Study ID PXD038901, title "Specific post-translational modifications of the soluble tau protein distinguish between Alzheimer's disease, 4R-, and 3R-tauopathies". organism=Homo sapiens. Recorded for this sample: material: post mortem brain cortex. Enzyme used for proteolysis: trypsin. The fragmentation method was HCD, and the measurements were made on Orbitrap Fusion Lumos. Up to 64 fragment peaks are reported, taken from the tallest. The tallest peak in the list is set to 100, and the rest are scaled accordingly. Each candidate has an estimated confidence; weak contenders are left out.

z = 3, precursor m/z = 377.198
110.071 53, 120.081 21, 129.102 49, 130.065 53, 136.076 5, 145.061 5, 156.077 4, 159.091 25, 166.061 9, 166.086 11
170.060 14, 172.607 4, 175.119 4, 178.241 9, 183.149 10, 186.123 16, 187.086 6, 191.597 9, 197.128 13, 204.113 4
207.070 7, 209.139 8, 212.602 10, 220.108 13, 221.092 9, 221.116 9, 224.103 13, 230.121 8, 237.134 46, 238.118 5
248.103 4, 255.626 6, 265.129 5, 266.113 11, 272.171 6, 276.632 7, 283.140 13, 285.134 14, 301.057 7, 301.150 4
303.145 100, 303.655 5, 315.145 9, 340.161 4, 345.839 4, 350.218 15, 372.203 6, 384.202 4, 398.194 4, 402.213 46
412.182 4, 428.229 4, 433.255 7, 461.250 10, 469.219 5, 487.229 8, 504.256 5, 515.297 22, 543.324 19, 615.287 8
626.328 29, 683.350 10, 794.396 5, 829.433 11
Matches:
1. DGKWQIVHF 99%
PTMs: none
Monoisotopic mass: 1128.5716 Da
Bond coverage: 6 of 8
Protein: Calcium/calmodulin-dependent protein kinase type II subunit alpha (CAMK2A, Q9UQM7)
Position in protein: 459-467
Cleavage: one end was not made by the enzyme
Annotation:
110.071 53 [H immonium], 120.081 21 [F immonium], 129.102 49 [unassigned], 130.065 53 [unassigned], 136.076 5 [unassigned], 145.061 5 [a2], 156.077 4 [unassigned], 159.091 25 [W immonium], 166.061 9 [unassigned], 166.086 11 [y1]
170.060 14 [unassigned], 172.607 4 [unassigned], 175.119 4 [unassigned], 178.241 9 [unassigned], 183.149 10 [unassigned], 186.123 16 [internal GK], 187.086 6 [unassigned], 191.597 9 [unassigned], 197.128 13 [unassigned], 204.113 4 [unassigned]
207.070 7 [unassigned], 209.139 8 [internal VH-CO], 212.602 10 [unassigned], 220.108 13 [unassigned], 221.092 9 [unassigned], 221.116 9 [unassigned], 224.103 13 [unassigned], 230.121 8 [unassigned], 237.134 46 [internal VH], 238.118 5 [unassigned]
248.103 4 [unassigned], 255.626 6 [unassigned], 265.129 5 [unassigned], 266.113 11 [unassigned], 272.171 6 [unassigned], 276.632 7 [unassigned], 283.140 13 [b3-H2O], 285.134 14 [y2-H2O], 301.057 7 [unassigned], 301.150 4 [b3]
303.145 100 [y2], 303.655 5 [unassigned], 315.145 9 [internal WQ], 340.161 4 [unassigned], 345.839 4 [unassigned], 350.218 15 [internal IVH], 372.203 6 [internal GKW], 384.202 4 [y3-H2O], 398.194 4 [unassigned], 402.213 46 [y3]
412.182 4 [unassigned], 428.229 4 [internal WQI], 433.255 7 [unassigned], 461.250 10 [unassigned], 469.219 5 [b4-H2O], 487.229 8 [b4], 504.256 5 [unassigned], 515.297 22 [y4], 543.324 19 [unassigned], 615.287 8 [b5]
626.328 29 [y5-NH3], 683.350 10 [unassigned], 794.396 5 [unassigned], 829.433 11 [y6]